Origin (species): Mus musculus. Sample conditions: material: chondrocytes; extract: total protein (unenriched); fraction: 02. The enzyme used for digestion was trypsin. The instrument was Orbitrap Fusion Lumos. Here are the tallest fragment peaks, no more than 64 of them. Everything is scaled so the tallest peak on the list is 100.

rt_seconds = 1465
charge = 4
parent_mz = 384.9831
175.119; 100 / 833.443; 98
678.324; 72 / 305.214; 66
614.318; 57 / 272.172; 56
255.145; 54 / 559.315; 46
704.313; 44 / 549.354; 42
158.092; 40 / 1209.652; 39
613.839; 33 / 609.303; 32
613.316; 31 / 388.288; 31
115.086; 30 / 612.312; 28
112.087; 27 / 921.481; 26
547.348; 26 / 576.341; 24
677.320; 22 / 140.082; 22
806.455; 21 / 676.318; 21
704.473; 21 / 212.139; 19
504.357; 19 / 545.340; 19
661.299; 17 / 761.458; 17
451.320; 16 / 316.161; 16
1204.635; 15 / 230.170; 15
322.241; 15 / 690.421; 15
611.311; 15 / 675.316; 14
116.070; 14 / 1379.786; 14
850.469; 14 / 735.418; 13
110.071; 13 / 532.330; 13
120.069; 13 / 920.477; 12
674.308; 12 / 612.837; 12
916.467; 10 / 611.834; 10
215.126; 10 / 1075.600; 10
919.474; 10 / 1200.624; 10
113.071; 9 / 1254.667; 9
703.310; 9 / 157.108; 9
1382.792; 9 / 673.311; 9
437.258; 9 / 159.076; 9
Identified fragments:
- 175.119: y1 +R
- 272.172: y2 +P
- 704.473: y3 +K[+304.2071]
- 576.341: b2 +[+304.2071]-RD
- 833.443: b5 +AAD
- 157.108: y1-H2O
- 158.092: y1-NH3
- 255.145: y2-NH3
- 437.258: y5-NH3(2+)
- 559.315: b2-NH3
- 112.087: imm(R-NH3)
- 305.214: whole tag
Candidates, best first:
1. [+304.2071]-RDAADK[+304.2071]PR [98%]
PTMs: a TMTpro tag on the N-terminus and a TMTpro tag on K6
Formula: C53[13C]14H115N17[15N]4O19
Monoisotopic mass: 1535.9029 Da
Share of listed intensity explained: 35%
Bond coverage: 4 of 7
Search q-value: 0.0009
Residues whose order the peaks leave open: R1-D2, A3-D5